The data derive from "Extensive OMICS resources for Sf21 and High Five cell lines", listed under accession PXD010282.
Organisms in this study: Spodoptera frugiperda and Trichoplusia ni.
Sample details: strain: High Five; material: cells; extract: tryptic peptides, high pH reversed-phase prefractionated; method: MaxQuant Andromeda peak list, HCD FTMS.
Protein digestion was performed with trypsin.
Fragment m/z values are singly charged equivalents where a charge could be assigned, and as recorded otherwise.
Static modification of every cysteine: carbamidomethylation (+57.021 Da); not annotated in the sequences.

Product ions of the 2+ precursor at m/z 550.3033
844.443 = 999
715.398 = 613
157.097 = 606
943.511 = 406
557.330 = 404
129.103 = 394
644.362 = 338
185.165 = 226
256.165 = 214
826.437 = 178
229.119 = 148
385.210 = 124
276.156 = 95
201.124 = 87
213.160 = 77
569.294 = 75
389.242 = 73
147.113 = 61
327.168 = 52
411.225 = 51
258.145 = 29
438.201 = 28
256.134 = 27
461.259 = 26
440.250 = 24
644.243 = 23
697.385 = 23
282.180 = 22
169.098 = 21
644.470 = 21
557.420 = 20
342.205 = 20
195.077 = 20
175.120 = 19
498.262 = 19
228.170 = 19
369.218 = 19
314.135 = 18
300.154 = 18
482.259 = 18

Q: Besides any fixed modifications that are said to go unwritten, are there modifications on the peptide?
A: Yes, as follows: carbamylation on the N-terminus.

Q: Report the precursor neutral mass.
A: Take the m/z, subtract 1.00728, multiply what remains by 2, and you get 1098.592 Da.

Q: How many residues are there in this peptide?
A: Length: 10 residues.

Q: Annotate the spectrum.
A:
y1 147.11
y2 276.16
y3 389.24
y5 557.33
y6 644.36
y7 715.40
y8 844.44
y9 943.51
b1 157.10
b2 256.17
b3 385.21
y2-H2O 258.15
y7-H2O 697.39
y8-H2O 826.44
a1 129.10
a2 228.17
int(PA) 169.10
int(VE-CO) 201.12
int(VE) 229.12
int(PAI) 282.18
int(VEA) 300.15
int(ASPA) 327.17
int(PAIE) 411.23

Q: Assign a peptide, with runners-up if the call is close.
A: (carb)-LVEASPAIEK
Posterior probability: 0.90
Close rivals: none